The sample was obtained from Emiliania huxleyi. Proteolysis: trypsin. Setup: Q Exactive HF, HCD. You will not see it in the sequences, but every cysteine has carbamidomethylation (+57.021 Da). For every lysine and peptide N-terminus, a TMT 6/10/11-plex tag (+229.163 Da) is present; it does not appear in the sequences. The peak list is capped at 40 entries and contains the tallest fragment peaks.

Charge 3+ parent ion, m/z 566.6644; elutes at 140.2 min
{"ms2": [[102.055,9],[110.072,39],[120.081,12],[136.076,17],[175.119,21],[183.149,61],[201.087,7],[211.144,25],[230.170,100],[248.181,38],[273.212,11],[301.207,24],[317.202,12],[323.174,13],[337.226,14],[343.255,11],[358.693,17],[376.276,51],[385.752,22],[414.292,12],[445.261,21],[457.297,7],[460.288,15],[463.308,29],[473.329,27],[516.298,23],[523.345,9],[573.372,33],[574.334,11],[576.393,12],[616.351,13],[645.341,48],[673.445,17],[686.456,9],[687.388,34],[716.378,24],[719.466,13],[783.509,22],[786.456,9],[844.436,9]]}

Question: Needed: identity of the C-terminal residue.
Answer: Arginine, written R.

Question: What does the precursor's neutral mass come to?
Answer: The calculation (m/z − 1.00728) × 3 returns 1696.971 Da.

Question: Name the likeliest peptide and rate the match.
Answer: SQAEAAGAPILATIR, 99%

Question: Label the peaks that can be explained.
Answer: [(175.119, "y1 +R"), (460.288, "y4 +ATI"), (573.372, "y5 +L"), (686.456, "y6 +I"), (783.509, "y7 +P"), (317.202, "b1 +S"), (445.261, "b2 +Q"), (516.298, "b3 +A"), (645.341, "b4 +E"), (716.378, "b5 +A"), (844.436, "b7 +AG"), (102.055, "E immonium"), (230.170, "tag ion")]

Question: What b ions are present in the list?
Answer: b1, b2, b3, b4, b5 and b7.

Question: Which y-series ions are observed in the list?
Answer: y1, y4, y5, y6 and y7.

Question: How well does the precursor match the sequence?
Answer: The theoretical value, m/z 566.6631, yields a relative error of +2.3 ppm.